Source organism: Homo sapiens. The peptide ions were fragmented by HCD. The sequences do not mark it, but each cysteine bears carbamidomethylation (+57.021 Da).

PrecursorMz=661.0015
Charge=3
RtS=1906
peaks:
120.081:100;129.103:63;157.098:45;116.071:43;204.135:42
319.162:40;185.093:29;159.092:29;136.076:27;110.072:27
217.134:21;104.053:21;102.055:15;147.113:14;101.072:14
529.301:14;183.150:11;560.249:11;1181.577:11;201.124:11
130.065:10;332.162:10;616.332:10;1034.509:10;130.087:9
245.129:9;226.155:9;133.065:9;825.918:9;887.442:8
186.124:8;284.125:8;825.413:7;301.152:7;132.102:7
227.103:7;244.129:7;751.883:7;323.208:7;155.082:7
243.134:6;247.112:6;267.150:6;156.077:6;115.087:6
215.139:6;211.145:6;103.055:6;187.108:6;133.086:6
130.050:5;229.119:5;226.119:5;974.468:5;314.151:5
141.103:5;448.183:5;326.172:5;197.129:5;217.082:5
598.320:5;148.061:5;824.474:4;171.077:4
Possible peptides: {"SPFFSWRTQIDSPLN[Deamidated]GK": 0.99}
Modifications: deamidation on N15; Elemental formula: C91H133N23O27; Theoretical neutral mass: 1979.9741 Da; Mass error: +4.3 ppm; Share of listed intensity explained: 61%; Protein match: Vascular cell adhesion protein 1 (VCAM1, P19320); Taxon: Homo sapiens; Observed mass: 1979.983 Da
Fragment matches:
Q immonium 101.072
F immonium 120.081
y1-18 129.103
y1-17 130.087
y1 147.113
a2 157.098
W immonium 159.092
int(PL-28) 183.150
b2 185.093
y2-18 186.124
y2-17 187.108
int(ID-28) 201.124
y2 204.135
int(PL) 211.145
int(PF-28) 217.134
int(ID) 229.119
int(PF) 245.129
y3-18 301.152
b3-18 314.151
y3 319.162
int(PLN[Deamidated]) 326.172
b3 332.162
y5 529.301
y6-18 598.320
y6 616.332
y13(2+) 751.883
y14(2+) 825.413
y14(2+)+i 825.918